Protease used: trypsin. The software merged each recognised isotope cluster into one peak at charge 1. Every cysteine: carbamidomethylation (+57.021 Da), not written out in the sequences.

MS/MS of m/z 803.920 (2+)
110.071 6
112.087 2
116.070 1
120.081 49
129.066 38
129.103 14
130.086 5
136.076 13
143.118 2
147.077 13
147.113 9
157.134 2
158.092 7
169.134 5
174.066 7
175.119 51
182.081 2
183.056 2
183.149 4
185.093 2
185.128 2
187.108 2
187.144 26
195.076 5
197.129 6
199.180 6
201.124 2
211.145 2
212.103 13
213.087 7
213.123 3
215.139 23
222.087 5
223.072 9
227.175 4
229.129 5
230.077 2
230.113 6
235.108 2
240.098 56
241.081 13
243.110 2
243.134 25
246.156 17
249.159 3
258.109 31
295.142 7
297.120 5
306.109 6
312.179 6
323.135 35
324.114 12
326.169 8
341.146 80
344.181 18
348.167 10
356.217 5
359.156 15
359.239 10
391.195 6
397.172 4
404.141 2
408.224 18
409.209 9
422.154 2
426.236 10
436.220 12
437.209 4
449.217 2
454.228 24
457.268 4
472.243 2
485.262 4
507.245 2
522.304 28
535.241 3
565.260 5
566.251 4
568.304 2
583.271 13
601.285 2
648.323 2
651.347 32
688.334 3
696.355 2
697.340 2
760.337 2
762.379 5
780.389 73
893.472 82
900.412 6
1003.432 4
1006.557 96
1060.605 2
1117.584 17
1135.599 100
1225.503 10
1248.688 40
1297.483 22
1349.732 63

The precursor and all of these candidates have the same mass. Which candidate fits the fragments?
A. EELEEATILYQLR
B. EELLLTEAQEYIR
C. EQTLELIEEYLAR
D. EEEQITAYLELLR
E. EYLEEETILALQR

Selected: C, EQTLELIEEYLAR. The counts of b and y ions that match are 1 for A, 2 for B, 16 for C, 1 for D and 2 for E.

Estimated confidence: very high
Assigned peaks: 112.09 -> R-NH3 immonium, 136.08 -> Y immonium, 157.13 -> int(LA-CO), 158.09 -> y1-NH3+, 175.12 -> y1+, 185.13 -> int(LA), 187.14 -> int(TL-CO), 197.13 -> int(TL-H2O), 199.18 -> int(LI-CO), 215.14 -> int(TL), 227.18 -> int(LI), 229.13 -> y2-NH3+, 230.11 -> a2+, 240.10 -> b2-H2O+, 241.08 -> b2-NH3+, 243.13 -> int(LE), 246.16 -> y2+, 258.11 -> b2+, 326.17 -> int(TLE-H2O), 341.15 -> b3-H2O+, 344.18 -> int(TLE), 356.22 -> int(LEL), 359.16 -> b3+, 359.24 -> y3+, 422.15 -> int(EEY), 454.23 -> b4-H2O+, 457.27 -> int(TLEL), 472.24 -> b4+, 485.26 -> int(ELIE), 522.30 -> y4+, 535.24 -> int(IEEY), 568.30 -> y9++, 583.27 -> b5-H2O+, 601.29 -> b5+, 651.35 -> y5+, 696.36 -> b6-H2O+, 697.34 -> b6-NH3+, 762.38 -> y6-H2O+, 780.39 -> y6+, 893.47 -> y7+, 1006.56 -> y8+, 1117.58 -> y9-H2O+, 1135.60 -> y9+, 1248.69 -> y10+, 1349.73 -> y11+